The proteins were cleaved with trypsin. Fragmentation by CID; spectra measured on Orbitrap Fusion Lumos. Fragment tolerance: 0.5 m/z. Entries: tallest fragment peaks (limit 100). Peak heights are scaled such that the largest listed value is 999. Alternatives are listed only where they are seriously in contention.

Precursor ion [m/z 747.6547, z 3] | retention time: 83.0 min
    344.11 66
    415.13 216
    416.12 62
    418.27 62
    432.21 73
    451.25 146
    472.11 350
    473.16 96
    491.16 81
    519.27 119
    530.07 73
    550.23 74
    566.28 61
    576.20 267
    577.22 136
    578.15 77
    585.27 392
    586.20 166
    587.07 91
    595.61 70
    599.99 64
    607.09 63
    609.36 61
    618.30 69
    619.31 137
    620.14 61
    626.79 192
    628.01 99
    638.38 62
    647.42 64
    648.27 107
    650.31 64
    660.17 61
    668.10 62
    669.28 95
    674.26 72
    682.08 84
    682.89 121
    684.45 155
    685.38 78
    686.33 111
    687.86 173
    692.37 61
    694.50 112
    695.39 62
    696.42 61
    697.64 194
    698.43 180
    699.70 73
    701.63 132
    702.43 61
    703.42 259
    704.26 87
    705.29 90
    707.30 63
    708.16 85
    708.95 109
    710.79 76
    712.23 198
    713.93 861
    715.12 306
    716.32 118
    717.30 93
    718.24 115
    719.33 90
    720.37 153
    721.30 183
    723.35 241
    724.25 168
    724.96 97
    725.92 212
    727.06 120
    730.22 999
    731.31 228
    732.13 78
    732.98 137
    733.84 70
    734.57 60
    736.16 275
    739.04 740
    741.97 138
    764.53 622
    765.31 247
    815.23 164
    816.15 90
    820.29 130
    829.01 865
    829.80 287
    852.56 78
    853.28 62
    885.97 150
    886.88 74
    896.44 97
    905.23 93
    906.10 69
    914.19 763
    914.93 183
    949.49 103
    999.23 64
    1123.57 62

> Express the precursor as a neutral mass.
The neutral mass is 2239.942 Da, from (m/z − 1.00728) × 3.

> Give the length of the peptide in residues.
21 residues in total.

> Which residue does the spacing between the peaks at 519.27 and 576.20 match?
A residue mass of 57.02, that of glycine (G), matches the observed gap of 56.93.

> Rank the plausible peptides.
[Acetyl]-ADDAGLETPLC[Methylthio]SEQFGSGEAR
Reliability: high, 99%

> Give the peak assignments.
{"344.11": "b(3)", "415.13": "b(4)", "416.12": "b(4) M+1", "432.21": "y(4)", "472.11": "b(5)", "473.16": "b(5) M+1", "519.27": "y(5)", "576.20": "y(6)", "577.22": "y(6) M+1", "585.27": "b(6)", "586.20": "b(6) M+1", "713.93": "y(13)++", "723.35": "y(7)", "764.53": "y(14)++", "815.23": "b(8)", "816.15": "b(8) M+1", "829.01": "y(15)++", "896.44": "b(17)-H2O++", "914.19": "y(17)++", "949.49": "y(18)++"}